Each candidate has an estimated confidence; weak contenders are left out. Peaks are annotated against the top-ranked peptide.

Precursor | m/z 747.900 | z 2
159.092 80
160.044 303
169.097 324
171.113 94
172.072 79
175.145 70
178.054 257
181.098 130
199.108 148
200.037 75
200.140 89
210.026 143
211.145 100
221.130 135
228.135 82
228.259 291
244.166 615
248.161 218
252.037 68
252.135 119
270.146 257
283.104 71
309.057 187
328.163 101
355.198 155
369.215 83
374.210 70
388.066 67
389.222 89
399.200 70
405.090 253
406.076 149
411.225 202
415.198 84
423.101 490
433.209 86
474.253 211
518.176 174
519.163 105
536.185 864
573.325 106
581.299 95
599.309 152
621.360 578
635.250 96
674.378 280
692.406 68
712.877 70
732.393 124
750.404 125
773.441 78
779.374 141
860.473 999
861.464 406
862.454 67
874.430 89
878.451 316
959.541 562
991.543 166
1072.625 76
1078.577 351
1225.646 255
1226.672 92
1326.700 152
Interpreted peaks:
mz,ion
248.161,y2
411.225,y3
621.360,y5
750.404,y6
991.543,y8
1078.577,y9
1225.646,y10
1326.700,y11
169.097,b2
270.146,b3
874.430,b8
732.393,y6-H2O
252.135,b3-H2O
399.200,b4-H2O
374.210,internal PLY
433.209,internal PTFS
Proposed sequence: APTFSLQEPLYTK (99%)
Mods: none; Calculated monoisotopic mass: 1493.7766 Da; Share of listed intensity explained: 25%; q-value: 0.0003; Order not shown by the fragments: A1-P2, L6-Q7, P9-L10, T12-K13

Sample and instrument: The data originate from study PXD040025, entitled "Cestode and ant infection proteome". The sample was obtained from Temnothorax nylanderi. Digestion enzyme: trypsin. Acquisition details: instrument Q Exactive HF, fragmentation HCD.